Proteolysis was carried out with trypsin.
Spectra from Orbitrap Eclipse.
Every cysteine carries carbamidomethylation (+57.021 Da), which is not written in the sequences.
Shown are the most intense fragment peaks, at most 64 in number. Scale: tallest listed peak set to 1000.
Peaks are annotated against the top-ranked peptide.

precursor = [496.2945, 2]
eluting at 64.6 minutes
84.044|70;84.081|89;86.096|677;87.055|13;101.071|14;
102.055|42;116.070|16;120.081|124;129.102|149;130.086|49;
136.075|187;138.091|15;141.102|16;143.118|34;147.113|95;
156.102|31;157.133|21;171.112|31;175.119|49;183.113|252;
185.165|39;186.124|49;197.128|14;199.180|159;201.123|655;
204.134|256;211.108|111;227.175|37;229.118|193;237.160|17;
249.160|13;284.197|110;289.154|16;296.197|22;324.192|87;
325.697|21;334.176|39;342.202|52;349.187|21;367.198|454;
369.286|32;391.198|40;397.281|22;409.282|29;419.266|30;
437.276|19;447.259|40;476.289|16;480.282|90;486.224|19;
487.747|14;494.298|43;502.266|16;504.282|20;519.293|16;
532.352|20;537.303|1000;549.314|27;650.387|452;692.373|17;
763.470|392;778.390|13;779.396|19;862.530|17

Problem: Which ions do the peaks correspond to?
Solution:
m/z 147.113: y1 +K
m/z 204.134: y2 +G
m/z 367.198: y3 +Y
m/z 480.282: y4 +L
m/z 537.303: y5 +G
m/z 650.387: y6 +I
m/z 325.697: y6 2+
m/z 763.470: y7 +L
m/z 229.118: b2 +EV
m/z 342.202: b3 +L
m/z 129.102: y1-H2O
m/z 130.086: y1-NH3
m/z 186.124: y2-H2O
m/z 349.187: y3-H2O
m/z 211.108: b2-H2O
m/z 324.192: b3-H2O
m/z 437.276: b4-H2O
m/z 494.298: b5-H2O
m/z 102.055: a1
m/z 201.123: a2
m/z 143.118: internal IG-CO
m/z 171.112: internal IG
m/z 199.180: internal LI-CO
m/z 227.175: internal LI
m/z 284.197: internal LIG
m/z 334.176: internal GLY
m/z 391.198: internal GLYG
m/z 397.281: internal LIGL
m/z 447.259: internal IGLY
m/z 84.044: imm. E-H2O
m/z 84.081: imm. K-NH3
m/z 86.096: imm. L/I
m/z 136.075: imm. Y

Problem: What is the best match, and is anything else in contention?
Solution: EVLIGLYGK
Match confidence: 0.99

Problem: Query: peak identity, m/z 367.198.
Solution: Peak at m/z 367.198, assigned y3: the last 3 residues (YGK), charge 1+.

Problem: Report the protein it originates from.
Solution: Uncharacterized protein (KIW84_058251, A0A9D5AP42, Pisum sativum), residues 31 to 39.

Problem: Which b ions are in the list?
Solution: b2 and b3.